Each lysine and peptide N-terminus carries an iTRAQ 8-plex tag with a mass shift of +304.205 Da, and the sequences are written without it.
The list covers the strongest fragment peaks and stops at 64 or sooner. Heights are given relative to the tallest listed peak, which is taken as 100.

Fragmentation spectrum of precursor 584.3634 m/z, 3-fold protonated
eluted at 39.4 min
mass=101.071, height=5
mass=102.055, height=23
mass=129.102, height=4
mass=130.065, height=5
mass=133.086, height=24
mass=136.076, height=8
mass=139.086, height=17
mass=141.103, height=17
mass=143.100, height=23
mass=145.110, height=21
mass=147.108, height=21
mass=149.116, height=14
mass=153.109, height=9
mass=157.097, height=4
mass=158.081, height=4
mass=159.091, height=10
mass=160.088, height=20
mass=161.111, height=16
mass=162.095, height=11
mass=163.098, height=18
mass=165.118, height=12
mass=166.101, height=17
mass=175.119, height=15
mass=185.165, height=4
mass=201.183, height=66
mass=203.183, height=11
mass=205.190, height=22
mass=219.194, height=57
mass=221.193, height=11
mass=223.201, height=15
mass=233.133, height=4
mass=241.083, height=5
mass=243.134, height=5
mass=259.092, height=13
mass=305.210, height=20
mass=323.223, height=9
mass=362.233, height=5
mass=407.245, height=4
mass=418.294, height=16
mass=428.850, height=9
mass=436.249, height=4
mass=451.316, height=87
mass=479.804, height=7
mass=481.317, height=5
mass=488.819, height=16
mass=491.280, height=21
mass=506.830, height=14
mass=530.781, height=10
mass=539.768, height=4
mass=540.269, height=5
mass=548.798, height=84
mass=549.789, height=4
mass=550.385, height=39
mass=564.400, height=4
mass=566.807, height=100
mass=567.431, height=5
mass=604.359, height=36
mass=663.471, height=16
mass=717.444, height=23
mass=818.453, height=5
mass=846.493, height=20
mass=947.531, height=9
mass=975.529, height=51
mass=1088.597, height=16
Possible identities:
1. GELLEELLVK - 99%
Modifications: only the fixed ones; Molecular formula: C66[13C]14H139N17[15N]2O23; Calculated monoisotopic mass: 1750.0702 Da; Error: -1.0 ppm; Matched intensity: 31%; Bonds covered: 9 of 9; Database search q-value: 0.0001; Order taken from the database: none
Ions assigned:
mass=101.071, height=5 = none
mass=102.055, height=23 = immonium E
mass=129.102, height=4 = none
mass=130.065, height=5 = none
mass=133.086, height=24 = none
mass=136.076, height=8 = none
mass=139.086, height=17 = none
mass=141.103, height=17 = none
mass=143.100, height=23 = none
mass=145.110, height=21 = none
mass=147.108, height=21 = none
mass=149.116, height=14 = none
mass=153.109, height=9 = none
mass=157.097, height=4 = none
mass=158.081, height=4 = none
mass=159.091, height=10 = none
mass=160.088, height=20 = none
mass=161.111, height=16 = none
mass=162.095, height=11 = none
mass=163.098, height=18 = none
mass=165.118, height=12 = none
mass=166.101, height=17 = none
mass=175.119, height=15 = none
mass=185.165, height=4 = none
mass=201.183, height=66 = none
mass=203.183, height=11 = none
mass=205.190, height=22 = none
mass=219.194, height=57 = none
mass=221.193, height=11 = none
mass=223.201, height=15 = none
mass=233.133, height=4 = none
mass=241.083, height=5 = none
mass=243.134, height=5 = none
mass=259.092, height=13 = none
mass=305.210, height=20 = tag ion
mass=323.223, height=9 = none
mass=362.233, height=5 = b(1)
mass=407.245, height=4 = none
mass=418.294, height=16 = none
mass=428.850, height=9 = none
mass=436.249, height=4 = none
mass=451.316, height=87 = y(1)
mass=479.804, height=7 = none
mass=481.317, height=5 = none
mass=488.819, height=16 = none
mass=491.280, height=21 = b(2)
mass=506.830, height=14 = none
mass=530.781, height=10 = none
mass=539.768, height=4 = none
mass=540.269, height=5 = none
mass=548.798, height=84 = none
mass=549.789, height=4 = none
mass=550.385, height=39 = y(2)
mass=564.400, height=4 = none
mass=566.807, height=100 = none
mass=567.431, height=5 = none
mass=604.359, height=36 = b(3)
mass=663.471, height=16 = y(3)
mass=717.444, height=23 = b(4)
mass=818.453, height=5 = none
mass=846.493, height=20 = b(5)
mass=947.531, height=9 = a(6)
mass=975.529, height=51 = b(6)
mass=1088.597, height=16 = b(7)

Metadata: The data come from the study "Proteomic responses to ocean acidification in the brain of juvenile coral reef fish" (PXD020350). This sample is of Acanthochromis polyacanthus origin. Sample details: material: whole brain; time: juvenile, 5 weeks old; extract: protein, tryptic peptides, SCX fractionated; mixed channels: control and elevated CO2 (short-term, long-term, inter-generational) for sensitive and tolerant parental phenotypes. Enzymatic digestion was performed using trypsin. Instrument of acquisition: Q Exactive HF.